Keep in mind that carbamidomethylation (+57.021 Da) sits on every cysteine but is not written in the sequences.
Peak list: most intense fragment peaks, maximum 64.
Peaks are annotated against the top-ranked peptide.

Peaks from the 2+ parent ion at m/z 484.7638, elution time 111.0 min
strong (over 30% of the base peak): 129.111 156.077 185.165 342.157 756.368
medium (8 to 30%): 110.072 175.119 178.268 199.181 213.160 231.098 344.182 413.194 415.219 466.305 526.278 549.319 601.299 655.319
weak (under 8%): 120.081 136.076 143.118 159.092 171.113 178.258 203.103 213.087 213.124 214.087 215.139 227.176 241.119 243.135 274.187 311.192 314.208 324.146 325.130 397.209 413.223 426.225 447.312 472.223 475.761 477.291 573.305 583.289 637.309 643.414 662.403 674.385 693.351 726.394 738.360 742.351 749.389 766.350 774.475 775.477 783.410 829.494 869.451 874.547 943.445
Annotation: y1 +H = 156.077; y2 +W = 342.157; y3 +A = 413.194; y4 +L = 526.278; y5 +E = 655.319; y6 +T = 756.368; y7 +I = 869.451; b2 +VI = 213.160; b3 +T = 314.208; y2-18 = 324.146; y5-18 = 637.309; y6-18 = 738.360; y7-18^2 = 426.225; a2 = 185.165; precursor-18^2 = 475.761; internal-TE-28 = 203.103; internal-TE-18 = 213.087; internal-IT = 215.139; internal-TE = 231.098; internal-EL = 243.135; internal-ITE = 344.182; internal-TELA = 415.219; immonium H = 110.072; immonium W = 159.092
Best hit: VITELAWH
Posterior probability: 99%
Elemental formula: C46H69N11O12
Cleavages seen: 7 of 7
Neutral mass: 967.513 Da
Specificity: one end was not made by the enzyme

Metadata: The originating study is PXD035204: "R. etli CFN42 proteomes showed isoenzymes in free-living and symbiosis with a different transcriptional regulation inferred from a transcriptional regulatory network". Source species: Rhizobium etli CFN 42. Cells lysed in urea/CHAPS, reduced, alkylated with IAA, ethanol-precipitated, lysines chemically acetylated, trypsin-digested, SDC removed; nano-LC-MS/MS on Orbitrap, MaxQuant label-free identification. For digestion, trypsin was used. Data were collected with HCD fragmentation on LTQ.